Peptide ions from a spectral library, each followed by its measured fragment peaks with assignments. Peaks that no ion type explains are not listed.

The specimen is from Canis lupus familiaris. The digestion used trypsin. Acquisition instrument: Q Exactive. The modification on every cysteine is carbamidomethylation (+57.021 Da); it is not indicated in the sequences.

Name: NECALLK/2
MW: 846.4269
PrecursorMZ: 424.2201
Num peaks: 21
129.102 62 y1-H2O
130.086 63 y1-NH3
133.043 26 Imm-C(cam)
147.113 100 y1
216.098 45 a2
226.082 20 b2-H2O
227.066 15 b2-NH3
232.075 21 int(CA)
242.185 4 y2-H2O
244.093 17 b2
260.196 64 y2
294.164 6 y5-NH3(2+)
345.159 51 int(CAL)
373.280 30 y3
404.123 4 b3
444.317 54 y4
458.243 4 int(CALL)
587.318 5 y5-NH3
604.348 75 y5
715.383 7 y6-H2O
733.393 19 y6
Probability correct: 99%

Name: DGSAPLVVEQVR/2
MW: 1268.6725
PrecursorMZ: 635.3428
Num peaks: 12
175.119 12 y1
183.148 12 int(PL-CO)
211.144 27 int(PL)
242.077 61 b3-H2O
260.088 7 b3
313.113 13 b4-H2O
470.288 32 y8(2+)
531.291 13 y4
630.358 37 y5
729.428 45 y6
842.498 12 y7
939.562 100 y8
Probability correct: 99%

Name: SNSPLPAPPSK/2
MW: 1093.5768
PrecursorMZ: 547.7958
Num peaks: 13
129.102 20 y1-H2O
147.113 6 y1
183.149 9 int(PL-CO)
185.055 7 b2-NH3
185.092 7 int(SP)
202.082 53 b2
211.144 8 int(PL)
289.114 8 b3
298.673 21 y6(2+)
428.251 100 y4
596.339 83 y6
709.427 6 y7
806.476 41 y8
Probability correct: 99%